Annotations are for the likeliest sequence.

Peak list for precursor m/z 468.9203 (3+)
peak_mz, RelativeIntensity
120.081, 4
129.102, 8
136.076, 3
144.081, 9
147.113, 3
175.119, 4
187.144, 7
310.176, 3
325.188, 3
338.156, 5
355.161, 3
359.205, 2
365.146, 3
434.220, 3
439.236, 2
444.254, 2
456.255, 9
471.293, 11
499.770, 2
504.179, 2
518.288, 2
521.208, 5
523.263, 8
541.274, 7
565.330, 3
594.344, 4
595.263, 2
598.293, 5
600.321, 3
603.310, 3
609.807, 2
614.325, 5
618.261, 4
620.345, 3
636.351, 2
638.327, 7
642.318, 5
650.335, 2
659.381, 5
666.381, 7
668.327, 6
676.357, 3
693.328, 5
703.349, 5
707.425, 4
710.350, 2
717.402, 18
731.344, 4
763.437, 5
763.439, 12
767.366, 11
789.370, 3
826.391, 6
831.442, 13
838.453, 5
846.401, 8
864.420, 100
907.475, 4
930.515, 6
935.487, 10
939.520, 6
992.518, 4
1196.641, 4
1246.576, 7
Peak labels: imm. F = 120.081 | y1-H2O = 129.102 | y1 = 147.113 | b5-H2O = 523.263 | b5 = 541.274 | y5 = 565.330 | a6 = 614.325 | b6 = 642.318 | y6 = 666.381 | y7 = 763.437
Peptide matches:
1. RPAESTPTTLGFK - 90%
PTMs: none; Theoretical neutral mass: 1403.7409 Da; Intensity explained: 13%; Bonds covered: 5 of 12; Precursor neutral mass: 1403.739 Da

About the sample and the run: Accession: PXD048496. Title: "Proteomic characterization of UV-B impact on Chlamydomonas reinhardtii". The specimen is from Chlamydomonas reinhardtii. Protein cleavage by trypsin. Spectrometer: Q Exactive HF.